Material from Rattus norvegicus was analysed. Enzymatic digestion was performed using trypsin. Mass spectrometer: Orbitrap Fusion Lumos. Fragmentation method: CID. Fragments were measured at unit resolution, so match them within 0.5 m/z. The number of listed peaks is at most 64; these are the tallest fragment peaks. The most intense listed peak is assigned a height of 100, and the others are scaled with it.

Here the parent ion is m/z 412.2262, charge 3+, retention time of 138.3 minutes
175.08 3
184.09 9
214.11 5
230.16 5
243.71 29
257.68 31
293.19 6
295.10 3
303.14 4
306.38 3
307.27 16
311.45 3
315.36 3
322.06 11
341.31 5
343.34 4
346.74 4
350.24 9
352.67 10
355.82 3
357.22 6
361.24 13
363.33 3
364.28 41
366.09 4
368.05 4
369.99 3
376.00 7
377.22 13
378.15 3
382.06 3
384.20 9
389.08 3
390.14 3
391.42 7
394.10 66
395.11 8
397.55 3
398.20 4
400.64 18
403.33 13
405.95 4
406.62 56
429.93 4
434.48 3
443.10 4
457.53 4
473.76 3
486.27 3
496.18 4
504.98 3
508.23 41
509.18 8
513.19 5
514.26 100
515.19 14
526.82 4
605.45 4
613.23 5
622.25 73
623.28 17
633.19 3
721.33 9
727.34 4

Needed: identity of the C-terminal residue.
Arginine (R).

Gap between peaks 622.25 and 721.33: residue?
Observed 99.08, residue mass 99.07, matched to valine (V).

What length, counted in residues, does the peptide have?
7 residues.

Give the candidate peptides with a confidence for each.
[+229.1629]-FHVNWFR
Est. probability: 99%

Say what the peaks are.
[(514.26, "b2"), (622.25, "y4"), (508.23, "y3"), (364.28, "b4++"), (257.68, "b2++"), (623.28, "y4 isotope"), (307.27, "b3++"), (515.19, "b2 isotope"), (361.24, "y5++"), (377.22, "b1"), (322.06, "y2"), (721.33, "y5"), (509.18, "y3 isotope"), (613.23, "b3"), (727.34, "b4"), (486.27, "a2"), (378.15, "b1 isotope"), (175.08, "y1")]

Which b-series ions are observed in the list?
b1, b2, b3 and b4.

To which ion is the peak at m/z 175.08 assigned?
You are looking at y1 at m/z 175.08, which corresponds to the last residue (R), charge 1+.

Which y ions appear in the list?
y1, y2, y3, y4 and y5.

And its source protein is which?
Phosphoenolpyruvate carboxykinase, cytosolic [GTP] (Pck1, P07379), residues 512 to 518; it is shared, with other genes numbering 2.